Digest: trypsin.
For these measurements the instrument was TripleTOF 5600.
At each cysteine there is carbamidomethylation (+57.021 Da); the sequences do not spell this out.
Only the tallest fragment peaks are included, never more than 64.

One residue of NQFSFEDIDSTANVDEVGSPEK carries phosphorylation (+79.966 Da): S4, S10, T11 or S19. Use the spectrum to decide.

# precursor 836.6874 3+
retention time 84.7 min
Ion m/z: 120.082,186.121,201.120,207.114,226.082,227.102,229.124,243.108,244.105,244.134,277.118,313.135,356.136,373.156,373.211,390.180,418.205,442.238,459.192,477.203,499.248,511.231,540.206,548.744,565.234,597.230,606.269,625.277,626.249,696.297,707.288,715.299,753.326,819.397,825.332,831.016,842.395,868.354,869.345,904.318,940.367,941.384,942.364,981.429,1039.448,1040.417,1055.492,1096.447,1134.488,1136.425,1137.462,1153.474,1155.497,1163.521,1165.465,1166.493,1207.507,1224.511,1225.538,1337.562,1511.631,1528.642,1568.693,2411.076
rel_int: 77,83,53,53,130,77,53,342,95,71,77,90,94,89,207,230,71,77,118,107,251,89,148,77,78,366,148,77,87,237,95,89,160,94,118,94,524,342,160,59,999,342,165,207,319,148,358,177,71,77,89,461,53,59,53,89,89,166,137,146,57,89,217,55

Looking at y5 at 597.230, y8 at 940.367 and y10 at 1153.474, the match is with S19, not with T11. y5 at 597.230, y8 at 940.367 and y10 at 1153.474 can be explained by S19 but not by S10. Checked against y5 at 597.230, y8 at 940.367 and y10 at 1153.474: S19 fits, no fit for S4. The site is S19, that is, NQFSFEDIDSTANVDEVGS(+79.97)PEK.

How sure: firm, 99%
Peak assignments: y8 = 940.367, y8-98 = 842.395, y10 = 1153.474, y5 = 597.230, y10-98 = 1055.492, b2 = 243.108, b7 = 868.354, y9 = 1039.448, y5-98 = 499.248, y6 = 696.297, b3 = 390.180, b14 = 1568.693, y3 = 373.211, b8 = 981.429, b9 = 1096.447, y11 = 1224.511, b6 = 753.326, y4 = 540.206, b5-18 = 606.269, b12-18 = 1337.562, b2-17 = 226.082, y7 = 825.332, b4-18 = 459.192, b4 = 477.203, precursor-17^3 = 831.016, b3-17 = 373.156, y11-17 = 1207.507, imm(F) = 120.082, internal PE = 227.102, internal FE = 277.118, y4-98 = 442.238, b10-18 = 1165.465